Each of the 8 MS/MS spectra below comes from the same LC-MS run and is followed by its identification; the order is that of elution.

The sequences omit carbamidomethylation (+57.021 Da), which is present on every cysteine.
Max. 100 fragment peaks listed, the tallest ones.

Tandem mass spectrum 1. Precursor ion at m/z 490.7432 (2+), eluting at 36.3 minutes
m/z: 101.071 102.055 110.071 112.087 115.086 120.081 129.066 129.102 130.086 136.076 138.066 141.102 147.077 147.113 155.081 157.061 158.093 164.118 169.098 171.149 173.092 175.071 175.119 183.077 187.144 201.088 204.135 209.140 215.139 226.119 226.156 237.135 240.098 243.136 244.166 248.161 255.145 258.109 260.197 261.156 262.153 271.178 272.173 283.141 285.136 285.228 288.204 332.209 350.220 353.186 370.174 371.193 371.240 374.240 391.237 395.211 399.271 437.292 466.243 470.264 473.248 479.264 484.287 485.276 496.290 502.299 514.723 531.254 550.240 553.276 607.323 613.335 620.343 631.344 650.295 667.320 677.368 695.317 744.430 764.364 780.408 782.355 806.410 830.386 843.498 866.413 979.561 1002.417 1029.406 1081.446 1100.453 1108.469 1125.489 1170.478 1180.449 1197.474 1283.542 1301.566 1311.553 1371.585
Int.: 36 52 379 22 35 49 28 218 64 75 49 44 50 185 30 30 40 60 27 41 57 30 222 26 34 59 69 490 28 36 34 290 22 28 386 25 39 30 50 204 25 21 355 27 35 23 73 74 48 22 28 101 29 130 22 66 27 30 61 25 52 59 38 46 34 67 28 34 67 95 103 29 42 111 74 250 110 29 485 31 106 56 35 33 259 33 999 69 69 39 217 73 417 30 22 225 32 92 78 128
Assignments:
175.119,y1 +R
395.211,y3 +GY
466.243,y4 +A
553.276,y5 +S
667.320,y6 +N
780.408,y7 +L
201.088,b2 +EA
158.093,y1-NH3
650.295,y6-NH3
183.077,b2-H2O
102.055,a1
173.092,a2
112.087,imm. R-NH3
136.076,imm. Y
Proposed sequence: EALNSAGYR [very likely]
Theoretical neutral mass: 979.4723 Da
Bond coverage: 6 of 8
Measured neutral mass: 979.472 Da
Looks chimeric with: HVIEQLGGK (2+), giving y1 147.113, y2 204.135, b2 237.135, y3 261.156, b3 350.220, y4 374.240, b4 479.264, y5 502.299, b5 607.323, y6 631.344, y7 744.430, y8 843.498

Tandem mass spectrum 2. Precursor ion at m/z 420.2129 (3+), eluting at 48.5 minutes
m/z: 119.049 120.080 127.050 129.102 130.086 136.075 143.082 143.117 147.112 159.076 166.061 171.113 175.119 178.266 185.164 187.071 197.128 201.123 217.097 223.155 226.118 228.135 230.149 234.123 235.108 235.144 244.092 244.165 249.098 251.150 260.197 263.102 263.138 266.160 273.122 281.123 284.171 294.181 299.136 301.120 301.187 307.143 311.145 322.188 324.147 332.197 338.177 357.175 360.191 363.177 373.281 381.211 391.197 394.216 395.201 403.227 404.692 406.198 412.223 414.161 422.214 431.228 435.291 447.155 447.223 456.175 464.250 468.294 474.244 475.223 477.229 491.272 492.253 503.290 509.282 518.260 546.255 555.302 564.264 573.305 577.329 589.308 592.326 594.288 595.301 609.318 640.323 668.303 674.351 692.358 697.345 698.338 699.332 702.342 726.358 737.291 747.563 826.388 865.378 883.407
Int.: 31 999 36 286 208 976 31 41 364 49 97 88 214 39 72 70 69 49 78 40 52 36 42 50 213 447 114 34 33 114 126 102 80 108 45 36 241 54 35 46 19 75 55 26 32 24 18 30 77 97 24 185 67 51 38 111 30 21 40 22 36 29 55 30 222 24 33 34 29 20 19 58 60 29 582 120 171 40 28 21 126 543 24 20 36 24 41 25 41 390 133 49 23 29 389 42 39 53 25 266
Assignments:
147.112,y1 +K
284.171,y2 +H
509.282,y4 +PQ
640.323,y5 +M
697.345,y6 +G
826.388,y7 +E
883.407,y8 +G
263.138,b2 +YV
129.102,y1-H2O
130.086,y1-NH3
266.160,y2-H2O
394.216,y3-H2O
395.201,y3-NH3
491.272,y4-H2O
492.253,y4-NH3
404.692,y7-H2O^2
235.144,a2
244.092,int(GEG)
357.175,int(LGEG)
363.177,int(PQH)
136.075,imm. Y
Proposed sequence: YVLGEGMPQHK [near certain]
Theoretical neutral mass: 1257.6176 Da
Bond coverage: 8 of 10
Protein match: Chaperone DnaJ C-terminal domain-containing protein (g.7601, A0A1B6F892)
Measured neutral mass: 1257.617 Da

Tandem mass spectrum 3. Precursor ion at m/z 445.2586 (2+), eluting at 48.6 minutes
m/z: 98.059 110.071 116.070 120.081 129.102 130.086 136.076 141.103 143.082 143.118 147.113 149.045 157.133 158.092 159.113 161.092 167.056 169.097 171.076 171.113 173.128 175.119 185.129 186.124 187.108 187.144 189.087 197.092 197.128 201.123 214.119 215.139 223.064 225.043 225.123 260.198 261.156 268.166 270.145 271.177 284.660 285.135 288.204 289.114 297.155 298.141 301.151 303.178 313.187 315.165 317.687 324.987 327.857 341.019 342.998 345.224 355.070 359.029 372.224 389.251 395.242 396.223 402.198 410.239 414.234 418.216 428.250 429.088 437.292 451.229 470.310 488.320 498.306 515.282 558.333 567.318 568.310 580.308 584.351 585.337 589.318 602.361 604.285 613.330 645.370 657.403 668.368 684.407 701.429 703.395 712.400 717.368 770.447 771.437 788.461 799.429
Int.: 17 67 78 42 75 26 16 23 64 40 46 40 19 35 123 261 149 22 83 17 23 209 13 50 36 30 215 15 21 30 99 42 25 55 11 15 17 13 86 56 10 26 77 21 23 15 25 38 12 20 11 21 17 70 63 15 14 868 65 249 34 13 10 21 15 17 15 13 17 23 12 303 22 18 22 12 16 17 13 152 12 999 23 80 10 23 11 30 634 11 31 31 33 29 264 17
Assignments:
175.119,y1 +R
288.204,y2 +L
389.251,y3 +T
488.320,y4 +V
602.361,y5 +N
701.429,y6 +V
788.461,y7 +S
189.087,b2 +TS
402.198,b4 +VN
158.092,y1-NH3
271.177,y2-NH3
372.224,y3-NH3
470.310,y4-H2O
584.351,y5-H2O
585.337,y5-NH3
684.407,y6-NH3
770.447,y7-H2O
771.437,y7-NH3
171.076,b2-H2O
270.145,b3-H2O
161.092,a2
159.113,int(SV-CO)
169.097,int(SV-H2O)
173.128,int(VT-CO)
186.124,int(VN-CO)
187.108,int(SV)
187.144,int(TL-CO)
197.128,int(TL-H2O)
201.123,int(VT)
214.119,int(VN)
215.139,int(TL)
297.155,int(NVT-H2O)
301.151,int(SVN)
313.187,int(VNV)
315.165,int(NVT)
414.234,int(VNVT)
428.250,int(NVTL)
Proposed sequence: TSVNVTLR [near certain]
Theoretical neutral mass: 888.5029 Da
Bond coverage: 7 of 7
Measured neutral mass: 888.503 Da

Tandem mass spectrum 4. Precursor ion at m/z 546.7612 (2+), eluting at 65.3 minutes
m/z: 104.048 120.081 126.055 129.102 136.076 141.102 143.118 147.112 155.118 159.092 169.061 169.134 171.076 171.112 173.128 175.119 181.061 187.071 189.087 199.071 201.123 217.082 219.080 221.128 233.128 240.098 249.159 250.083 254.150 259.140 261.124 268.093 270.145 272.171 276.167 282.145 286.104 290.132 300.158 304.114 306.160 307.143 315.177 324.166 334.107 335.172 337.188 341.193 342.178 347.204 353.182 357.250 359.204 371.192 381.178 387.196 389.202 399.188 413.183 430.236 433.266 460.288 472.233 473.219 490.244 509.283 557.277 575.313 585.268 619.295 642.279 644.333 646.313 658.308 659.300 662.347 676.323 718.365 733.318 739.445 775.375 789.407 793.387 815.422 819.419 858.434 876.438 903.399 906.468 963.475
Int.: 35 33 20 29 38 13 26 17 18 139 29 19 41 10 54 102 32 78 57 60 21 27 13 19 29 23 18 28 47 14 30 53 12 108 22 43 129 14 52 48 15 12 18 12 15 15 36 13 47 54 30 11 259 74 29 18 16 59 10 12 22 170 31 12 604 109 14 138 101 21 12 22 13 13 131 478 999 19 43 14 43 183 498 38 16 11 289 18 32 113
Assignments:
175.119,y1 +R
272.171,y2 +P
359.204,y3 +S
490.244,y4 +M
676.323,y5 +W
789.407,y6 +L
876.438,y7 +S
963.475,y8 +S
217.082,b2 +ES
304.114,b3 +S
341.193,y3-H2O
342.178,y3-NH3
472.233,y4-H2O
473.219,y4-NH3
658.308,y5-H2O
659.300,y5-NH3
858.434,y7-H2O
199.071,b2-H2O
286.104,b3-H2O
399.188,b4-H2O
585.268,b5-H2O
189.087,a2
173.128,int(SL-CO)
201.123,int(SL)
219.080,int(MS)
159.092,imm. W
Proposed sequence: ESSLWMSPR [near certain]
Theoretical neutral mass: 1091.5070 Da
Bond coverage: 8 of 8
Protein match: PLAT domain-containing protein (g.19233, A0A1B6GEY0)
Measured neutral mass: 1091.508 Da
Looks chimeric with: EGIMSDLATR (2+), giving b2 187.071, y2 276.167, y3 347.204, y4 460.288, y5 575.313, y6 662.347, y7 793.387, y8 906.468

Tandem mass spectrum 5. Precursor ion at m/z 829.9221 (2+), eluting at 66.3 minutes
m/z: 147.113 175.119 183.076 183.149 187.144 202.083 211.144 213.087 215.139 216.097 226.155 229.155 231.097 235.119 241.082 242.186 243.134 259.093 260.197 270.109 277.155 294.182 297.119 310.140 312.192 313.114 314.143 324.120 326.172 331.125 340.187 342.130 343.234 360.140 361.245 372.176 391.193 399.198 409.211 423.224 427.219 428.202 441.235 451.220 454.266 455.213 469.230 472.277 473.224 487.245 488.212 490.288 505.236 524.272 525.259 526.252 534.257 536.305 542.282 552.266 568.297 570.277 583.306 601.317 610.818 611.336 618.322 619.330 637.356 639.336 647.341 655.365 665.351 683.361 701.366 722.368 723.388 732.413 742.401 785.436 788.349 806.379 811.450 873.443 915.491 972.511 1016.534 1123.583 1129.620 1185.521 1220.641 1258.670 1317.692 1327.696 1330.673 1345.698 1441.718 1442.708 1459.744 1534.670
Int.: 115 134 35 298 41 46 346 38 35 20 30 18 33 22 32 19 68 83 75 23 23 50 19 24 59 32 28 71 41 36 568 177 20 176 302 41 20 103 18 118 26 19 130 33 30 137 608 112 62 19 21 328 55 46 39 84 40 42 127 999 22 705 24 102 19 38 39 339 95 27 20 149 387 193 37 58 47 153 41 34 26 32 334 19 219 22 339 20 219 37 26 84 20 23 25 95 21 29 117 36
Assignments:
175.119,y1 +R
391.193,y3 +TD
505.236,y4 +N
618.322,y5 +I
915.491,y8 +SPL
1016.534,y9 +T
1129.620,y10 +L
1258.670,y11 +E
1345.698,y12 +S
1459.744,y13 +N
314.143,b3 +AQN
488.212,y4-NH3
1327.696,y12-H2O
1441.718,y13-H2O
1442.708,y13-NH3
183.076,b2-NH3
297.119,b3-NH3
Proposed sequence: AQNSELTSPLINTDR [very likely]
Theoretical neutral mass: 1657.8271 Da
Bond coverage: 10 of 14
Measured neutral mass: 1657.830 Da

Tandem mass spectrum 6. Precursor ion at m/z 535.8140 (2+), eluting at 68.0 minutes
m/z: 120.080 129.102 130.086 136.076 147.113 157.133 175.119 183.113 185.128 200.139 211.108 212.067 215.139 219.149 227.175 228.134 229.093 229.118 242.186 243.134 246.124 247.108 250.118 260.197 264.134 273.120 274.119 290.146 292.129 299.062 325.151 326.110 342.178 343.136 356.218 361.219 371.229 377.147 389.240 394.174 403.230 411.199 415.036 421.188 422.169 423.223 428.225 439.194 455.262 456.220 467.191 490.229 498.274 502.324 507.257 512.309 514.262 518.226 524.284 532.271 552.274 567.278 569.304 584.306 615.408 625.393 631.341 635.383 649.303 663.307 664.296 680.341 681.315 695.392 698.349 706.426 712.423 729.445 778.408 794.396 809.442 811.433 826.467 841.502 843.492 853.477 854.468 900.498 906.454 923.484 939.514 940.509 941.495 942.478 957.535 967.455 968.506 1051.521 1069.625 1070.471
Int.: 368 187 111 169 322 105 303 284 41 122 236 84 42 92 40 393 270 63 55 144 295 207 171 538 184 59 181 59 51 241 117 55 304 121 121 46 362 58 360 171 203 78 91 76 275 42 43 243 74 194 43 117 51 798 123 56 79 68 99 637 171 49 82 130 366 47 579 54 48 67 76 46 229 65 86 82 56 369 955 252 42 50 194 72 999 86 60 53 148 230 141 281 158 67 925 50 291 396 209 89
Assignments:
147.113,y1 +K
260.197,y2 +L
389.240,y3 +E
502.324,y4 +L
615.408,y5 +I
729.445,y6 +N
843.492,y7 +N
957.535,y8 +N
228.134,b2 +LN
342.178,b3 +N
456.220,b4 +N
569.304,b5 +I
811.433,b7 +LE
129.102,y1-H2O
130.086,y1-NH3
242.186,y2-H2O
371.229,y3-H2O
712.423,y6-NH3
826.467,y7-NH3
940.509,y8-NH3
211.108,b2-NH3
325.151,b3-NH3
439.194,b4-NH3
552.274,b5-NH3
200.139,a2
428.225,a4
215.139,int(LE-CO)
227.175,int(IL)
229.093,int(NN)
243.134,int(LE)
343.136,int(NNN)
356.218,int(ILE)
455.262,int(NNIL)
Proposed sequence: LNNNILELK [near certain]
Theoretical neutral mass: 1069.6132 Da
Bond coverage: 8 of 8
Measured neutral mass: 1069.613 Da
Looks chimeric with: QYFVEIDR (2+), giving y1 175.119, y2 290.146, b2 292.129, y3 403.230, y4 532.271, y5 631.341, y6 778.408

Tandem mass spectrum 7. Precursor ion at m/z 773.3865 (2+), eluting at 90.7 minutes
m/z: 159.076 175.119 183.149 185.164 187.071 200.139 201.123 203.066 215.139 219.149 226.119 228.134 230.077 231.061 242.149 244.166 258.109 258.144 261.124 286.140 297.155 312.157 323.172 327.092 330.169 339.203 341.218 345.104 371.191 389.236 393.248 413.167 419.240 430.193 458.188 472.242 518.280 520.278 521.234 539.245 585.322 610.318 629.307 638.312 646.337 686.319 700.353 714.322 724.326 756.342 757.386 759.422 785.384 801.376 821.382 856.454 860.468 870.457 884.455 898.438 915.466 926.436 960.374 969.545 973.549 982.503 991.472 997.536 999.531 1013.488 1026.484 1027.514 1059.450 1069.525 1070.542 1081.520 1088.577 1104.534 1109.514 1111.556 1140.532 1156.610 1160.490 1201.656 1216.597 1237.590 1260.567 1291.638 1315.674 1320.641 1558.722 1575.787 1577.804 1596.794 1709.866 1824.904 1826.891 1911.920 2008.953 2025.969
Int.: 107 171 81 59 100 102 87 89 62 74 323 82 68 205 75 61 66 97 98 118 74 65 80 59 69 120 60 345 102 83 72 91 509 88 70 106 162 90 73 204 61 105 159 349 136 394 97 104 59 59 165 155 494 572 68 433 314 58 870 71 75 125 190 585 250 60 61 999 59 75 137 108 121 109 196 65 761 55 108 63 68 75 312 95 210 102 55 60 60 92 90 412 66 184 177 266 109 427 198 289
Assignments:
389.236,y3 +IEK
518.280,y4 +E
646.337,y5 +Q
759.422,y6 +L
860.468,y7 +T
973.549,y8 +L
1088.577,y9 +D
1201.656,y10 +I
231.061,b2 +DD
345.104,b3 +N
458.188,b4 +I
258.144,y2-H2O
629.307,y5-NH3
327.092,b3-H2O
203.066,a2
430.193,a4
Proposed sequence: DDNIDLTLQEIEK [near certain]
Theoretical neutral mass: 1544.7570 Da
Bond coverage: 9 of 12
Protein match: Coiled-coil domain-containing protein 39 (g.26357, A0A1B6ELZ2)
Measured neutral mass: 1544.758 Da

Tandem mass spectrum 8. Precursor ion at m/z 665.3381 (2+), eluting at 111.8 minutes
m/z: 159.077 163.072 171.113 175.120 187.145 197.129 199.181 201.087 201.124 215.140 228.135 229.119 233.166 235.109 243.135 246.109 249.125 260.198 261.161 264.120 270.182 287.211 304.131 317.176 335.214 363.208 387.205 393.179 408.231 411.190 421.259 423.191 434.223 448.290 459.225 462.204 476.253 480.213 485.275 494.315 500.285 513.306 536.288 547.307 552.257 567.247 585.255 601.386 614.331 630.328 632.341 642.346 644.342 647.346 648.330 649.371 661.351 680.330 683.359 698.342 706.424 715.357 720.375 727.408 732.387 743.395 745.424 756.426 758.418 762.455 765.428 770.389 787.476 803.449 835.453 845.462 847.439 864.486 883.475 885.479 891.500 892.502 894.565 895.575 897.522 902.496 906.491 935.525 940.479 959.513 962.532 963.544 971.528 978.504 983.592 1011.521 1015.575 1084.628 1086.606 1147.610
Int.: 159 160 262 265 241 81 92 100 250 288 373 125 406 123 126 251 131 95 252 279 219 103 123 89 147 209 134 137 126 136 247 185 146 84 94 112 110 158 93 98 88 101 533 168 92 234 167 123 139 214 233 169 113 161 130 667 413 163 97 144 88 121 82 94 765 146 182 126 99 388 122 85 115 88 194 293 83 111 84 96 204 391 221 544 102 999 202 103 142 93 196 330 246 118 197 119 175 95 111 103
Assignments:
163.072,y2 +GS
264.120,y3 +T
411.190,y4 +F
585.255,y6 +SS
698.342,y7 +I
171.113,b2 +GI
270.182,b3 +V
485.275,b5 +QS
632.341,b6 +F
745.424,b7 +I
246.109,y3-H2O
393.179,y4-H2O
480.213,y5-H2O
567.247,y6-H2O
680.330,y7-H2O
614.331,b6-H2O
Proposed sequence: GIVQSFISSFTGS [near certain]
Theoretical neutral mass: 1328.6612 Da
Bond coverage: 8 of 12
Measured neutral mass: 1328.662 Da
Looks chimeric with: TIVQAEIDSAAELIDFVR (3+), giving y1 175.120, b2 215.140, y3 421.259, b5 513.306, y4 536.288, b6 642.346, y5 649.371, y6 762.455, y7 891.500, y8 962.532

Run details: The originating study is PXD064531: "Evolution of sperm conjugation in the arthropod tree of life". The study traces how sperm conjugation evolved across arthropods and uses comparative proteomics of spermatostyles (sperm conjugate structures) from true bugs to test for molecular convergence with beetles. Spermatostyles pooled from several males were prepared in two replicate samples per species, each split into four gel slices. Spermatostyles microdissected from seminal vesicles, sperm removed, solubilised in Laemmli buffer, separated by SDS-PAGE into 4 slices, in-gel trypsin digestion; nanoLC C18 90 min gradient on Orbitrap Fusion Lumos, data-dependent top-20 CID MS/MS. Sample conditions: organism: Cuerna striata; material: spermatostyles (pooled from several males); extract: SDS-PAGE gel slice, in-gel tryptic digest; fraction: gel slice 2. Peptides were produced with trypsin as the protease. These spectra were measured on Orbitrap Fusion Lumos.